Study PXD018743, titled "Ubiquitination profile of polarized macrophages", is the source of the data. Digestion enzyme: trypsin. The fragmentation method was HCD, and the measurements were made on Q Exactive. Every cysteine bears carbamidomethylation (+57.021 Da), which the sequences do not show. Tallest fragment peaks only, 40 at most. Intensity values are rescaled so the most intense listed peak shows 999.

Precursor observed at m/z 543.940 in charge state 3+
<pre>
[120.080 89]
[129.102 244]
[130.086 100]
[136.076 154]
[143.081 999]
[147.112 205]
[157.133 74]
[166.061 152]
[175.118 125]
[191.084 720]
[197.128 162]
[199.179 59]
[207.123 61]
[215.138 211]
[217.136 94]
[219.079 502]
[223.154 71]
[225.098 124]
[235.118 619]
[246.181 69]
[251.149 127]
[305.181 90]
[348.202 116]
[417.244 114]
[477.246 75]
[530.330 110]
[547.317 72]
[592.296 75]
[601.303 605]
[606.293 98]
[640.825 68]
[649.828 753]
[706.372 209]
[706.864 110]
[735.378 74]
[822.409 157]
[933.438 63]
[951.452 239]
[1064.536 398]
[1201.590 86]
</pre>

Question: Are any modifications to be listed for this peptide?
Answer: Yes, a diglycine remnant of ubiquitin on K11.

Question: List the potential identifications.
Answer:
1. SMIPHLESGMK[GG]SAK, 99%

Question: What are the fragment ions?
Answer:
y11++ 649.828
a2 191.084
int(PH) 235.118
y10++ 601.303
b2 219.079
y9 1064.536
y1-H2O 129.102
y8 951.452
y12++ 706.372
y1 147.112
y7 822.409
int(HL) 251.149
int(IPH) 348.202
y1-NH3 130.086
y3 305.181
y10 1201.590
y10-H2O++ 592.296
int(PHLE) 477.246
y6 735.378
y4 547.317
int(HL-CO) 223.154
y11-H2O++ 640.825
y8-H2O 933.438
int(PH-CO) 207.123

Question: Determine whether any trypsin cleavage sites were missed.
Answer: Missed cleavages: none.

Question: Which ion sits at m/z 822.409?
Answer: The ion y7 accounts for m/z 822.409: the last 7 residues (SGMKSAK), charge 1+.

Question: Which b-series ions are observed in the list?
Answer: b2.

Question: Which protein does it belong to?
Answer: Regulator of G-protein signaling 1 (Rgs1, Q9JL25), residues 56 to 69.